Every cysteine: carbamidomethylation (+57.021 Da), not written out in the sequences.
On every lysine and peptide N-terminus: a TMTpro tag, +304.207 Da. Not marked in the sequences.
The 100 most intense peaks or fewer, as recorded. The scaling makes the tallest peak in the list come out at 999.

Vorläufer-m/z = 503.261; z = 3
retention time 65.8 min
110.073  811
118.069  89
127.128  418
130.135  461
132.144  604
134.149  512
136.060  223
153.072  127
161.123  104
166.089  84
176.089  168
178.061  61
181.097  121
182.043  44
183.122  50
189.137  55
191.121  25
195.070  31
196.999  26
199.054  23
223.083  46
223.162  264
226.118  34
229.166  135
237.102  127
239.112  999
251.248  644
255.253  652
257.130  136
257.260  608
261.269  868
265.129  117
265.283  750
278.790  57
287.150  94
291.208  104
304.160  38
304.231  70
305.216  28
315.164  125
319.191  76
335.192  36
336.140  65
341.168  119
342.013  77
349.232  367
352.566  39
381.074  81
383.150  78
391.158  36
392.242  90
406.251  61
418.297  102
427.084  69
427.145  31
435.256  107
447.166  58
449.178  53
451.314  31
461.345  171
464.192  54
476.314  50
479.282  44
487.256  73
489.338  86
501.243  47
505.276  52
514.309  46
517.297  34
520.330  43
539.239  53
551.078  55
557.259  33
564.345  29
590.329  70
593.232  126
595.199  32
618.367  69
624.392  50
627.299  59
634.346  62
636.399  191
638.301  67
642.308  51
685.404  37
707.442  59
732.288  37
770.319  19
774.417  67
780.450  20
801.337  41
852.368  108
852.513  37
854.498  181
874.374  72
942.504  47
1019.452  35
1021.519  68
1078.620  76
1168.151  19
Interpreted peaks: immonium H (110.073), reporter ion (127.128), reporter ion (130.135), reporter ion (132.144), reporter ion (134.149), y2 (304.160), whole tag (305.216), b1 (418.297), y3-NH3 (447.166), a2 (461.345), y3 (464.192), b2 (489.338), y4 (593.232), b3 (636.399), b4 (707.442), y6 (801.337), y8 (1019.452)
Peptide: LAFAAHECER
Conf.: 90%
Mods: only the fixed ones; Calculated monoisotopic mass: 1506.7574 Da; Matched intensity: 27%; Bond coverage: 7 of 9; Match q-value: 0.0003; Neutral mass: 1506.761 Da; Order not fixed by the main ion series: A5-H6, E9-R10

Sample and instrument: The sample was sourced from Cricetulus griseus. Conditions of this sample: run type: fraction series; strain: CHO-K1 GS; material: cells; extract: tryptic peptides, high pH reversed-phase fraction; fraction: fraction 2. Proteolysis: trypsin. Spectra were acquired on timsTOF Pro.